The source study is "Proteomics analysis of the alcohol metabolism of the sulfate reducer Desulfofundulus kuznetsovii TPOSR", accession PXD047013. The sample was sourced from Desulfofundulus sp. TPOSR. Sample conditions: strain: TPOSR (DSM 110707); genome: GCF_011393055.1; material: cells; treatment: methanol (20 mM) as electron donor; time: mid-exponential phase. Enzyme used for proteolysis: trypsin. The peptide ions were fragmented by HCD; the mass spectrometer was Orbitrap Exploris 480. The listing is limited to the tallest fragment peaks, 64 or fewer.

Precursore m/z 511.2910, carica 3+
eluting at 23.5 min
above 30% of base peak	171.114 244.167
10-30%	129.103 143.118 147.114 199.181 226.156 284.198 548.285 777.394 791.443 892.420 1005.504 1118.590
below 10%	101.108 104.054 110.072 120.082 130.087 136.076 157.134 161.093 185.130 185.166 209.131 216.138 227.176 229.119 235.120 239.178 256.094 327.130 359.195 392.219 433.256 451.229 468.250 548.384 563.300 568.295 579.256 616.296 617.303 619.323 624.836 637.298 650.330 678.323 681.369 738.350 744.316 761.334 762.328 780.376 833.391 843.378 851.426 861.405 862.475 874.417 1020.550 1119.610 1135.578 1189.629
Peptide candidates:
* VALLDGTAPHVVDPK (99%)
Modified residues: none; Theoretical neutral mass: 1530.8406 Da; Mass error: +6.9 ppm; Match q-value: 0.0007; Protein: Uncharacterized protein (SAMN02745219_02629, A0A1M6JJZ0); Position in protein: 85-99; Neutral mass: 1530.851 Da; Order taken from the database: V1-A2, G6-T7, P9-V12
Labelled peaks: y2 = 244.167; b2 = 171.114; a2 = 143.118; int PHVVD = 548.285; y1-H2O = 129.103; y7 = 791.443; b3 = 284.198; int LL-CO = 199.181; y2-H2O = 226.156; y1 = 147.114; y11 = 1135.578; int PH = 235.120; int AL = 185.130; int AL-CO = 157.134; y11^2 = 568.295; y10 = 1020.550; int LL = 227.176; y12^2 = 624.836; y8 = 862.475; y1-NH3 = 130.087; int HVVD = 451.229; imm(H) = 110.072; y3 = 359.195; int LD = 229.119; imm(K) = 101.108; int PHVV = 433.256